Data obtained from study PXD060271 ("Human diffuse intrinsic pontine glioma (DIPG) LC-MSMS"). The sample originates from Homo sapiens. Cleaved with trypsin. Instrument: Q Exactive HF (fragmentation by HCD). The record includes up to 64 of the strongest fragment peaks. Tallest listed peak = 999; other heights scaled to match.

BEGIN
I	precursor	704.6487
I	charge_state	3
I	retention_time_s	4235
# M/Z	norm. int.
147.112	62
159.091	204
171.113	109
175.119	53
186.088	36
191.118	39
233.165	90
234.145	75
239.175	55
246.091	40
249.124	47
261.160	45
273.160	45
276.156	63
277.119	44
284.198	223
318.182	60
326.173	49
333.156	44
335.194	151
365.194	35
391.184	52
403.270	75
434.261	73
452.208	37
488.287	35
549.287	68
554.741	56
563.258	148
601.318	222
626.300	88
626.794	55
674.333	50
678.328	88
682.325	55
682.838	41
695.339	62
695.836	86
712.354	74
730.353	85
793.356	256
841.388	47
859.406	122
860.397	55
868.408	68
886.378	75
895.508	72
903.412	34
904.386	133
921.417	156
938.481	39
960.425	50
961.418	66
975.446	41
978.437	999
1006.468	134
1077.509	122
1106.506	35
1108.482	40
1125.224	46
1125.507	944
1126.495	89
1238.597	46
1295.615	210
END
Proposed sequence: MNAQETATGMAFEEPIDEK
Est. probability: 99%
Error: +2.6 ppm; Cleavages seen: 10 of 18; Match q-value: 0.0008; From protein: 17S U2 SnRNP complex component HTATSF1 (HTATSF1, O43719); Taxon: Homo sapiens; Residues the ladder does not order: M1-N2, A3-G9, P15-I16
Matched peaks: y1 at 147.112 | b2 at 246.091 | y2 at 276.156 | y3 at 391.184 | y5 at 601.318 | y6-18 at 712.354 | y6 at 730.353 | y7-18 at 841.388 | y7 at 859.406 | b9-18 at 886.378 | b9 at 904.386 | y8 at 1006.468 | y9 at 1077.509